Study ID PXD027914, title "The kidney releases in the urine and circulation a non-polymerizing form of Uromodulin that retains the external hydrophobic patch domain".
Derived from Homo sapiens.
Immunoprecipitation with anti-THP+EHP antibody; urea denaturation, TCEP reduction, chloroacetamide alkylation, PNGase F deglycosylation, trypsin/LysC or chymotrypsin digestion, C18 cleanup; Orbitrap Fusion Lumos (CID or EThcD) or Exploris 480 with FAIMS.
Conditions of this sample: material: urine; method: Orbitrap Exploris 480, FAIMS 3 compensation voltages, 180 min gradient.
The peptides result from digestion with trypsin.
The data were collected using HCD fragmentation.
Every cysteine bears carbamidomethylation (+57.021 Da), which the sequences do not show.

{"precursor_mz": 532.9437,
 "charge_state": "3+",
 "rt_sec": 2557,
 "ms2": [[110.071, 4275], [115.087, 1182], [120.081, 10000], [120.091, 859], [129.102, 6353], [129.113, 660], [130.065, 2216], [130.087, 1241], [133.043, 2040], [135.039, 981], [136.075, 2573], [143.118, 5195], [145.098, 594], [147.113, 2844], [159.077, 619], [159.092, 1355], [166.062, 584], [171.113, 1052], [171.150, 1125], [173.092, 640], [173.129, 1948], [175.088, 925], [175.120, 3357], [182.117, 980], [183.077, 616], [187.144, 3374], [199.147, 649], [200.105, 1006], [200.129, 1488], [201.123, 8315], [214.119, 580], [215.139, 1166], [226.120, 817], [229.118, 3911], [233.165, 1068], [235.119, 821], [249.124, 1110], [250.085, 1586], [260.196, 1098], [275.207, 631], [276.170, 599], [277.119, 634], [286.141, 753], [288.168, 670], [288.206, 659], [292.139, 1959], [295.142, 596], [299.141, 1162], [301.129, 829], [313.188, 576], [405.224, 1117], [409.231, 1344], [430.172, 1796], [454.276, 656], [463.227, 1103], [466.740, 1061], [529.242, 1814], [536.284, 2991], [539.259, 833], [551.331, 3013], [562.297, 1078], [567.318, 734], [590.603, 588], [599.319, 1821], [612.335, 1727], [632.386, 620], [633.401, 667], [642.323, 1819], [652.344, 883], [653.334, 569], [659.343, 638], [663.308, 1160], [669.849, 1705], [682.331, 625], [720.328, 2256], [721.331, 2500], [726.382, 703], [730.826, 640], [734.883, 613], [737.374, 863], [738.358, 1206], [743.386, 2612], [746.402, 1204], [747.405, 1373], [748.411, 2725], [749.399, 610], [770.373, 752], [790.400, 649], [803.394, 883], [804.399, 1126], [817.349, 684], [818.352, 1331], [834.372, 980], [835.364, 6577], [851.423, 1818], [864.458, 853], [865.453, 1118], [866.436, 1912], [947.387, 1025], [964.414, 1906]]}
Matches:
1) YHEVLQFEPGHIK: confident
Modifications: none
Calculated mass: 1595.8096 Da
Mass error: -0.2 ppm
Intensity explained: 27%
Bond coverage: 9 of 12
Species: Homo sapiens
Residues the ladder does not order: Y1-H2, F7-E8, G10-H11
Peak assignments:
mz,ion
120.081,imm(F)
129.102,y1-H2O
110.071,imm(H)
551.331,y5
147.113,y1
136.075,imm(Y)
292.139,int. PGH
642.323,b5
529.242,b4
430.172,b3
130.087,y1-NH3
405.224,y7-H2O++
260.196,y2
301.129,b2
770.373,b6
454.276,y4
276.170,y5++